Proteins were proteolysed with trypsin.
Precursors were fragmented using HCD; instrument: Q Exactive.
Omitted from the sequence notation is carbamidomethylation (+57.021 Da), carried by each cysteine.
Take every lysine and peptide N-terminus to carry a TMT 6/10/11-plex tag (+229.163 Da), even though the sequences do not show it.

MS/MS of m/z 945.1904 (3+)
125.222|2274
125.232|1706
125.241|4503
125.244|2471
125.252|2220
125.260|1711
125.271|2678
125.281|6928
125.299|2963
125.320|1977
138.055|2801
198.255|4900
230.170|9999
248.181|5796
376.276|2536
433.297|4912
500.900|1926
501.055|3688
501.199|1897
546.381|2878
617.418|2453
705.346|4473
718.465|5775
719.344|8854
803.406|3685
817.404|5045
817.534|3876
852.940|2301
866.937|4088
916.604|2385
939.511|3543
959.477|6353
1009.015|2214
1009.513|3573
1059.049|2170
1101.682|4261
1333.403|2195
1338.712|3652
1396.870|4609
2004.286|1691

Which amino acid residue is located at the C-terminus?
It is lysine (K).

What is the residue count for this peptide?
20 residues.

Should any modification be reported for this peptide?
No, none.

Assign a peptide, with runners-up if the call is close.
GNCCACQKPVVGQVVTALGK
Assignment confidence: near certain, 99%

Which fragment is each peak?
cleaved tag at 230.170; b8^2 at 719.344; b13^2 at 959.477; y5 at 718.465; b10^2 at 817.404; y2 at 433.297; y12 at 1396.870; y9 at 1101.682; b11^2 at 866.937; y6 at 817.534; b14^2 isotope at 1009.513; p-NH3^3 at 939.511; y3 at 546.381; y1 at 376.276; y4 at 617.418; y7 at 916.604; b14^2 at 1009.015

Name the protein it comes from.
Transforming growth factor beta-1-induced transcript 1 protein (A0A8C5F594), residues 247 to 266.

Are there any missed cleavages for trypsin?
No missed sites.

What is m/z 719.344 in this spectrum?
m/z: 719.344 | Ion: b8^2 | Description: the first 8 residues (GNCCACQK), charge 2+